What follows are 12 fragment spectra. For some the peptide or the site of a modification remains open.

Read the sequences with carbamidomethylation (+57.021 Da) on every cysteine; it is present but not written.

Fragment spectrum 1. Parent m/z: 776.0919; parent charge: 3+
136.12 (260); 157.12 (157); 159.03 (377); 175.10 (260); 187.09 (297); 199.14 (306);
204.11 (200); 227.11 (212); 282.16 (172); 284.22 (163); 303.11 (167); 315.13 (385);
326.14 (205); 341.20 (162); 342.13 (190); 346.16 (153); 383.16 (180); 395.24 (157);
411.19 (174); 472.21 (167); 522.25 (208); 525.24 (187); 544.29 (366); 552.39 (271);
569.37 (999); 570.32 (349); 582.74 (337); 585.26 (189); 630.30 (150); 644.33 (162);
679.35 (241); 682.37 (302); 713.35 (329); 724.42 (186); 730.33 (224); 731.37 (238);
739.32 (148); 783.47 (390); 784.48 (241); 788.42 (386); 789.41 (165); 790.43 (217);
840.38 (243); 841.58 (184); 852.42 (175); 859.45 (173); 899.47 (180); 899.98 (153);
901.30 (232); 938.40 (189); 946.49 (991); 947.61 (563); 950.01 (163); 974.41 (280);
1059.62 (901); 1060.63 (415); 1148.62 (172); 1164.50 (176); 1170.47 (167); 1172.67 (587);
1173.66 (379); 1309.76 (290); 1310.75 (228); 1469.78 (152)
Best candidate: GEQLTSLQCHLIYTLPIALR (confidence 99%)
Modified residues: only the fixed ones
Intensity explained: 58%
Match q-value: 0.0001
Organism: Trichodesmium erythraeum
Observed mass: 2325.254 Da
Assigned peaks:
  569.37 y5
  946.49 y8
  1059.62 y9
  1172.67 y10
  947.61 y8 13C
  1060.63 y9 13C
  783.47 y7
  315.13 b3
  1173.66 y10 13C
  159.03 a2
  570.32 y5 13C
  682.37 y6
  187.09 b2
  1309.76 y11
  552.39 y5-17
  136.12 immonium Y
  175.10 y1
  840.38 b8-17
  784.48 y7 13C
  1310.75 y11 13C
  790.43 y13-18^2+
  342.13 y3-17 or y6^2+
  899.47 y15^2+
  411.19 b4-17
  472.21 y4
  950.01 y16^2+
  341.20 y3-18
  157.12 y1-18
  1469.78 y12

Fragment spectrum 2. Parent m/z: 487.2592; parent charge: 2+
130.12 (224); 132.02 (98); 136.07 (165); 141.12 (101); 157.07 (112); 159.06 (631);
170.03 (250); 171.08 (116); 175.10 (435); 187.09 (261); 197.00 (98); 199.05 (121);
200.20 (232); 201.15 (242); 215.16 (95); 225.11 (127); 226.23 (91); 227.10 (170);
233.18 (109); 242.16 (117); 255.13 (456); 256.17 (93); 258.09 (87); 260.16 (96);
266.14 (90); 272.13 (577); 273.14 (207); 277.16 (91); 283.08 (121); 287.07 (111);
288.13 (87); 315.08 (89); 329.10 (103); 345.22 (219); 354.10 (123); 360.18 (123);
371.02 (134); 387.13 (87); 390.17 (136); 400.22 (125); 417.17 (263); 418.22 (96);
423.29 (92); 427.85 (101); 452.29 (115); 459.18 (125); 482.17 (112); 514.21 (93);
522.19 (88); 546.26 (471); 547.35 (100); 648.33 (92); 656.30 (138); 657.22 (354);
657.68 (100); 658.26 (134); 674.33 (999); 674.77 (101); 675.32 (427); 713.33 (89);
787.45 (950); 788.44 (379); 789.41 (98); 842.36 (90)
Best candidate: WLQELER (confidence 90%) / WIQELER (confidence 10%)
Modified residues: none
Intensity explained: 38%
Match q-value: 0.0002
Observed mass: 972.504 Da
Assigned peaks for the first candidate:
  674.33 y5
  787.45 y6
  272.13 a2
  546.26 y4
  175.10 y1
  788.44 y6 13C
  417.17 y3
  656.30 y5-18
  400.22 a3 or y3-17
  157.07 y1-18
  287.07 y2-17
  547.35 y4 13C
  418.22 y3 13C

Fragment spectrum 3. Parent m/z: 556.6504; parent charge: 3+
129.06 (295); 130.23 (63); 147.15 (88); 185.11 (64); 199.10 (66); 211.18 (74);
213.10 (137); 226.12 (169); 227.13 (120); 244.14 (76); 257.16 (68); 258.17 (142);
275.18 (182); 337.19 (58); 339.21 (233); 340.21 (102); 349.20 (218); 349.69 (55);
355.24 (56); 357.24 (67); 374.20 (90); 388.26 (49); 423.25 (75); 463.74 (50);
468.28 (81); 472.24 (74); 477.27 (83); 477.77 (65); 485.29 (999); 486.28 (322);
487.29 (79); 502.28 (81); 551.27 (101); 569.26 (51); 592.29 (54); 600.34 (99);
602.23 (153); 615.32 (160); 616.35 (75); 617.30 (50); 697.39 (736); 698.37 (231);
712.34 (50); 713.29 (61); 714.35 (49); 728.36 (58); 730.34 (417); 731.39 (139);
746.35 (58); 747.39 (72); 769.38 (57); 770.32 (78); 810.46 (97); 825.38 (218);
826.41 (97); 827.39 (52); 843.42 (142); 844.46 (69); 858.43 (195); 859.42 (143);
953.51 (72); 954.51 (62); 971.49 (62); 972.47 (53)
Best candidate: KPEFLDKLPDPLQK (confidence 99%)
Modified residues: none
Intensity explained: 60%
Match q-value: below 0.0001
Organism: Trichodesmium erythraeum
Observed mass: 1666.929 Da
Assigned peaks:
  485.29 y4
  697.39 y6
  730.34 b6
  129.06 y1-18
  698.37 y6 13C
  349.20 y6^2+
  858.43 b7
  275.18 y2
  226.12 b2
  615.32 b5
  258.17 y2-17
  731.39 b6 13C
  600.34 y5
  810.46 y7
  147.15 y1
  477.27 b8-18^2+
  502.28 b4
  468.28 y4-17
  770.32 y13^2+
  616.35 b5 13C
  953.51 b8-18
  257.16 y2-18
  971.49 b8
  337.19 b3-18
  355.24 b3
  592.29 b10^2+
  712.34 b6-18
  388.26 y3

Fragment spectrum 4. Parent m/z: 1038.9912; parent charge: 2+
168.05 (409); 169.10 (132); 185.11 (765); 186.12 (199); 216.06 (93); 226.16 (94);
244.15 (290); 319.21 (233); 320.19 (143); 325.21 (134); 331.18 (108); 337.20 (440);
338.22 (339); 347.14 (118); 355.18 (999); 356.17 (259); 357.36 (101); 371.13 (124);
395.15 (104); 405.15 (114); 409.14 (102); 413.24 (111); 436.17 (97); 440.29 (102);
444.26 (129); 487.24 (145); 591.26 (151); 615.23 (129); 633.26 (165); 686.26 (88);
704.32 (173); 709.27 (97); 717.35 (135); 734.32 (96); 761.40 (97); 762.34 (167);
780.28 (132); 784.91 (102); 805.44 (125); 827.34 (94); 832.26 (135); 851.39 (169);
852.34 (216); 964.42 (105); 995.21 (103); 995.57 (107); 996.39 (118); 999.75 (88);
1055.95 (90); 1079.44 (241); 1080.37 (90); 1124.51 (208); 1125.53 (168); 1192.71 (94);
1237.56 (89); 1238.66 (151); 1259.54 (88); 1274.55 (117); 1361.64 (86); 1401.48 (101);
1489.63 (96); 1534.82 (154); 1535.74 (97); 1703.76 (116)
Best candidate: NEMSQSYLEYAMSVIVGR (confidence 90%)
Modified residues: none
Intensity explained: 15%
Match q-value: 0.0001
Organism: Trichodesmium erythraeum
Observed mass: 2075.968 Da
Assigned peaks:
  244.15 b2
  1124.51 y10
  1125.53 y10 13C
  832.26 y8
  444.26 y4
  347.14 a3
  331.18 y3
  995.57 y9
  761.40 y7
  226.16 b2-18
  216.06 a2
  1237.56 y11

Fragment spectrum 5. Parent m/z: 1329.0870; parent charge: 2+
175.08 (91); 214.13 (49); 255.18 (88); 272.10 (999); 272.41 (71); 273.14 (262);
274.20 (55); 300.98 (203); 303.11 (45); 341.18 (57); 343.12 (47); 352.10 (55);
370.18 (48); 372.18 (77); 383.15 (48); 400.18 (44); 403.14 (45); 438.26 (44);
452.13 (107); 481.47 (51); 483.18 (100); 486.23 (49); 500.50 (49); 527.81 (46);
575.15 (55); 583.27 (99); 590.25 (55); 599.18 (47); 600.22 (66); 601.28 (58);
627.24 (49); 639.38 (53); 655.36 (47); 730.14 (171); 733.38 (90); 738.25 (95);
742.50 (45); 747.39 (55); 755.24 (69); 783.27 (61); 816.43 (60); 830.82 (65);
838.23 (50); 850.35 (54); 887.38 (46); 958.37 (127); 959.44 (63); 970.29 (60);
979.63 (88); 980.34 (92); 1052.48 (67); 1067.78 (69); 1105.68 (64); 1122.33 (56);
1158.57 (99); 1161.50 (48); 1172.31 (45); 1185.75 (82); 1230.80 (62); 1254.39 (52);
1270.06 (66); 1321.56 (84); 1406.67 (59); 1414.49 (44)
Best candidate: DANVSLFTGDTNTYSINNNNDDPR (confidence 90%)
Modified residues: none
Intensity explained: 45%
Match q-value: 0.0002
Organism: Trichodesmium erythraeum
Observed mass: 2656.159 Da
Assigned peaks:
  272.10 y2
  300.98 b3
  730.14 y6
  958.37 y8
  583.27 b6-17
  1158.57 y10
  175.08 y1
  255.18 y2-17
  1321.56 y11
  372.18 a4
  600.22 b6
  959.44 y8 13C
  747.39 b7
  370.18 y3-17
  383.15 b4-17
  599.18 y5-17
  887.38 b9-18
  400.18 b4

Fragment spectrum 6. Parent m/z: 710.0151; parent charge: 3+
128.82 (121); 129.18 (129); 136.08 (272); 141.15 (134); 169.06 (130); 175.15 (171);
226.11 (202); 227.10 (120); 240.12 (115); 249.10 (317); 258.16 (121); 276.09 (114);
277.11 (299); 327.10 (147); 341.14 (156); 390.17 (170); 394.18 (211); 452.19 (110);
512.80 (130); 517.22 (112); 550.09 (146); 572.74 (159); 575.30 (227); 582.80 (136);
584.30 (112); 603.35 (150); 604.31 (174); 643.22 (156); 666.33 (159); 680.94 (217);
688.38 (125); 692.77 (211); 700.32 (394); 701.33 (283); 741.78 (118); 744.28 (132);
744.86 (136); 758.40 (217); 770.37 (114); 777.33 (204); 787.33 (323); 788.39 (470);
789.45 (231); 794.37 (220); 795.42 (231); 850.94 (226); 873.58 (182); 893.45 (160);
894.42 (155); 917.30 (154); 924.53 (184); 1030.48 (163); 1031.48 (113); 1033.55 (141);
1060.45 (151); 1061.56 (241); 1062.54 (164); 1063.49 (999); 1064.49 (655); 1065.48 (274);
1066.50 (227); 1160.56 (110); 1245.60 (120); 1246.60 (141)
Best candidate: APQDQTEISQHVQIYNEK (confidence 99%)
Modified residues: none
Intensity explained: 28%
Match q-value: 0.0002
Organism: Trichodesmium erythraeum
Observed mass: 2127.023 Da
Assigned peaks:
  788.39 b14^2+
  277.11 y4^2+
  136.08 immonium Y
  794.37 y6
  394.18 b4-18
  777.33 y6-17
  390.17 y3
  1030.48 y8
  893.45 y7
  666.33 y5
  550.09 b10^2+
  744.86 y12^2+
  141.15 a2
  169.06 b2
  129.18 y1-18
  258.16 y2-18
  1245.60 y10
  770.37 b7
  276.09 y2
  1031.48 y8 13C

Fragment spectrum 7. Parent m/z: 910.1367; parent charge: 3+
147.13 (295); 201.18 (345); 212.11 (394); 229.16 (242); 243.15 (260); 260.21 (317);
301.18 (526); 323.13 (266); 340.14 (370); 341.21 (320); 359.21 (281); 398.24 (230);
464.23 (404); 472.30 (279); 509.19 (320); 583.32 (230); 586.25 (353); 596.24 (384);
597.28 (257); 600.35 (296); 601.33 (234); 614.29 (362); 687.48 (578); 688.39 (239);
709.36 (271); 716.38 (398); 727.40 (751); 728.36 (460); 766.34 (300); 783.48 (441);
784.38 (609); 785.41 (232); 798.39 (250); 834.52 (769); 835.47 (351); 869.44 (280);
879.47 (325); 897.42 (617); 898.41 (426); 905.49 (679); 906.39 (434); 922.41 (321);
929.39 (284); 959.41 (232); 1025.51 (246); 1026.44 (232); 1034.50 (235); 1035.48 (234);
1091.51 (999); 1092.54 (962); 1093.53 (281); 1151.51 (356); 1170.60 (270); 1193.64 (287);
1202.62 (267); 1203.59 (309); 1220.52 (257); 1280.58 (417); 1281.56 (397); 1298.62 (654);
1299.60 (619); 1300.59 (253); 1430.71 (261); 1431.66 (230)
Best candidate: EVTFHLGIQGSEPNQGEAFSQLVIK (confidence 99%)
Modified residues: none
Intensity explained: 61%
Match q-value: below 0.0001
Organism: Trichodesmium erythraeum
Observed mass: 2727.388 Da
Assigned peaks:
  1091.51 y10
  834.52 y7
  727.40 b6
  905.49 y8
  1298.62 b12
  1299.60 b12 13C
  897.42 b8
  784.38 b7
  687.48 y6
  728.36 b6 13C
  906.39 y8 13C
  898.41 b8 13C
  716.38 y13^2+
  596.24 b5-18
  614.29 b5
  835.47 y7 13C
  201.18 a2
  879.47 b8-18
  260.21 y2
  766.34 b7-18
  600.35 y5
  147.13 y1
  359.21 y3
  869.44 a8
  472.30 y4
  709.36 b6-18
  1202.62 y11-17
  1430.71 y13
  243.15 y2-17
  1025.51 b9
  229.16 b2
  688.39 y6 13C
  1034.50 y9
  785.41 b7 13C
  583.32 y5-17
  1431.66 y13 13C

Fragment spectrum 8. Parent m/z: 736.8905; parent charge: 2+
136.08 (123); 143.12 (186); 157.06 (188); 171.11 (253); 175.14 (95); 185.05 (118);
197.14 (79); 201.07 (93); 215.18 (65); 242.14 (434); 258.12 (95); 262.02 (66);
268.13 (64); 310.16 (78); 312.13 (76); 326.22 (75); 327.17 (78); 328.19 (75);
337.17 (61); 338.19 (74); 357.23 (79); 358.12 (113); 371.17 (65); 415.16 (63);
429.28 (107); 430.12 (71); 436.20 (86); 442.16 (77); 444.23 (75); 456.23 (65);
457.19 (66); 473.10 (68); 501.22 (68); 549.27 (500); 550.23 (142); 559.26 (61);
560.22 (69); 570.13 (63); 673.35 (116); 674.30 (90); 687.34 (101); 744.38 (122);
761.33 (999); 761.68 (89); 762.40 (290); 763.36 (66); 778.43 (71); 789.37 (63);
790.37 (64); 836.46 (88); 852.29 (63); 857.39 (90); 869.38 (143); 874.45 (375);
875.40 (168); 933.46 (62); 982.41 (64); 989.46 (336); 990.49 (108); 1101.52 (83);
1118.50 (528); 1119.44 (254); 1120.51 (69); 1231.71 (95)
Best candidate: GIAIEDIPDIFNR (confidence 99%)
Modified residues: none
Intensity explained: 60%
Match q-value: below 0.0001
Organism: Trichodesmium erythraeum
Observed mass: 1471.766 Da
Assigned peaks:
  761.33 y6
  1118.50 y9
  549.27 y4
  242.14 b3
  874.45 y7
  989.46 y8
  1119.44 y9 13C
  171.11 b2
  157.06 y1-18
  143.12 a2
  875.40 y7 13C
  550.23 y4 13C
  744.38 y6-17
  990.49 y8 13C
  1231.71 y10
  175.14 y1
  857.39 y7-17
  436.20 y3
  1101.52 y9-17
  327.17 a4
  338.19 b4-17
  456.23 a5
  337.17 b4-18

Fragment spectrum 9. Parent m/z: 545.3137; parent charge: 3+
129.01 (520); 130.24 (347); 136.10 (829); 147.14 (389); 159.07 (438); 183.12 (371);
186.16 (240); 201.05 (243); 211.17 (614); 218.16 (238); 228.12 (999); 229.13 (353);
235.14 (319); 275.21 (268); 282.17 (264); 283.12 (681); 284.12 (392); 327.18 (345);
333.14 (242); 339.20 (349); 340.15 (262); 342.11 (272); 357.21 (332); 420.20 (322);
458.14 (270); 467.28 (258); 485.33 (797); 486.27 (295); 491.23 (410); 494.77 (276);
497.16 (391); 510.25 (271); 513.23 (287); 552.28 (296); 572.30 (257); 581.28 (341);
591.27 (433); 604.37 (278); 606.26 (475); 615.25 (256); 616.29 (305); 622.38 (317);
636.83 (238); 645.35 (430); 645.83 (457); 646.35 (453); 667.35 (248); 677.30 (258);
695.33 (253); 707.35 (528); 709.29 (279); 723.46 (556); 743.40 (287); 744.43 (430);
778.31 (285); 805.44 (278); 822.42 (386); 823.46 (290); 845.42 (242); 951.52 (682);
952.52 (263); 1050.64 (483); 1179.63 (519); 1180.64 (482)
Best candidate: INVQEVEVTHPLKK (confidence 99%)
Modified residues: none
Intensity explained: 33%
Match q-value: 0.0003
Organism: Trichodesmium erythraeum
Observed mass: 1632.919 Da
Assigned peaks:
  228.12 b2
  485.33 y4
  951.52 y8
  723.46 y6
  1179.63 y10
  1050.64 y9
  1180.64 y10 13C
  744.43 b13^2+
  147.14 y1
  822.42 y7
  327.18 b3
  622.38 y5
  486.27 y4 13C
  604.37 y5-18
  805.44 y7-17
  275.21 y2
  952.52 y8 13C
  467.28 y4-18 or y8-18^2+

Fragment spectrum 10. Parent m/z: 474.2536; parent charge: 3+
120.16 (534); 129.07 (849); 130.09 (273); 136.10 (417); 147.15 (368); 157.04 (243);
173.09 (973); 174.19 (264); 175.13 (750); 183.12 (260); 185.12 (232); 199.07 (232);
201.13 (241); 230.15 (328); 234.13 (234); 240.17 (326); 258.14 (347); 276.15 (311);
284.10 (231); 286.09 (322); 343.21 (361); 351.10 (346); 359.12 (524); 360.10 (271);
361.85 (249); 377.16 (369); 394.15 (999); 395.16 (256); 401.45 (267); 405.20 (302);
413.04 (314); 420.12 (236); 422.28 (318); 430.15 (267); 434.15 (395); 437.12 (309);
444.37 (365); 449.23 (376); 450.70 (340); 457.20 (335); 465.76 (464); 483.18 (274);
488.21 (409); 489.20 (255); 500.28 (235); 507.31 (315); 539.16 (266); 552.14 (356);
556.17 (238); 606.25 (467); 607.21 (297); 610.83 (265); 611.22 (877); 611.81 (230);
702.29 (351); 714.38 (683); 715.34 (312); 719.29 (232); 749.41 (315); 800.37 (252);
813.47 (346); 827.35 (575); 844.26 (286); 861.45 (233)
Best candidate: TVSREELVICSK (confidence 99%)
Modified residues: only the fixed ones
Intensity explained: 30%
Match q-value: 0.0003
Organism: Trichodesmium erythraeum
Observed mass: 1419.739 Da
Assigned peaks:
  394.15 y3
  173.09 a2
  611.22 y10^2+
  129.07 y1-18
  606.25 y5
  147.15 y1
  444.37 b4
  702.29 b6
  507.31 y4
  183.12 b2-18
  395.16 y3 13C
  201.13 b2
  556.17 b5-17
  234.13 y2
  719.29 y6

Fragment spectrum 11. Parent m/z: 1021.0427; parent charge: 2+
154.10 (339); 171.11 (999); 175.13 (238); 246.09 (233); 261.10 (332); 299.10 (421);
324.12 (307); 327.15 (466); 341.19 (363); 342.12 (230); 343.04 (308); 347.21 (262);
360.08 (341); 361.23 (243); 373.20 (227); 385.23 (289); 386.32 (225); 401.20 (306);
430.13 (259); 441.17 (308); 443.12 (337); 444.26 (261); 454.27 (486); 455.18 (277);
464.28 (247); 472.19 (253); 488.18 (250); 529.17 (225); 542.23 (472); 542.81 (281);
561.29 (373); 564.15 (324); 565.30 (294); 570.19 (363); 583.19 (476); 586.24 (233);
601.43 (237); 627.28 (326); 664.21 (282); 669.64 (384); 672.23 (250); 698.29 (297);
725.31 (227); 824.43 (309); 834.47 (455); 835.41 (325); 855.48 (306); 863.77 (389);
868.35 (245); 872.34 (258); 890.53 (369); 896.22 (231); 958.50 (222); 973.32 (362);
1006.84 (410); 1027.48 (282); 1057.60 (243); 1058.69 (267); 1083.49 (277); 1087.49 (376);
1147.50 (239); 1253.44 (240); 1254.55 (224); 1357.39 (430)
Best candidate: STHQCQEIVVAQVLSTLK (confidence 65%) / another sequence or form (confidence 35%)
Observed mass: 2040.071 Da
Assigned peaks:
  171.11 b2-18
  454.27 b4
  542.23 b9^2+
  561.29 y5
  627.28 b11^2+
  1083.49 b9
  1057.60 y10
  1253.44 b11
  586.24 a5
  725.31 b6-17
  1254.55 b11 13C
  958.50 y9

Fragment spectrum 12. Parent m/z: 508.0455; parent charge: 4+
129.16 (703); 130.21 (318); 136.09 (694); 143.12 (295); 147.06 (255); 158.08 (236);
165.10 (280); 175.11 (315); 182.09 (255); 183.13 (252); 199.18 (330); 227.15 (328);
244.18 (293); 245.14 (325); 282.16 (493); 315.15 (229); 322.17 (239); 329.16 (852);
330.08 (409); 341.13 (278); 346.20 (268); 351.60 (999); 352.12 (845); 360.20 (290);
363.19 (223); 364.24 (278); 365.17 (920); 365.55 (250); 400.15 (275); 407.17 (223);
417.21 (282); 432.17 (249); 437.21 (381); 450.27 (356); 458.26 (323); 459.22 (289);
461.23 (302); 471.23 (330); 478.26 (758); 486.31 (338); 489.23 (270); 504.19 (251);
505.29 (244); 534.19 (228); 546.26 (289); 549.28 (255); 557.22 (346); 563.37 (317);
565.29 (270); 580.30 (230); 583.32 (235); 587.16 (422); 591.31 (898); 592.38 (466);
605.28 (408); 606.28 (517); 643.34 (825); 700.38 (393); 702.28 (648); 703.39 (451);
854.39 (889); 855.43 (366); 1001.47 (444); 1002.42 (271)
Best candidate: VQHIIVPLKFPNPNSTPK (confidence 99%)
Modified residues: none
Intensity explained: 30%
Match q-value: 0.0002
Organism: Trichodesmium erythraeum
Observed mass: 2028.153 Da
Assigned peaks:
  365.17 b3
  591.31 b5
  854.39 y8
  643.34 y6
  478.26 b4
  592.38 b5 13C
  1001.47 y9
  855.43 y8 13C
  244.18 y2
  546.26 y5
  1002.42 y9 13C
  565.29 y10^2+
  346.20 b6^2+
  147.06 y1
  432.17 y4
  322.17 y6^2+

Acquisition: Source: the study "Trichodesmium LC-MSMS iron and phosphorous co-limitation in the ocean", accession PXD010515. Sample species: Trichodesmium erythraeum IMS101. Experimental condition: strain: IMS101. Proteolysis was carried out with trypsin. Note that the instrument was Orbitrap Fusion. Fragment m/z values are accurate only to about 0.5.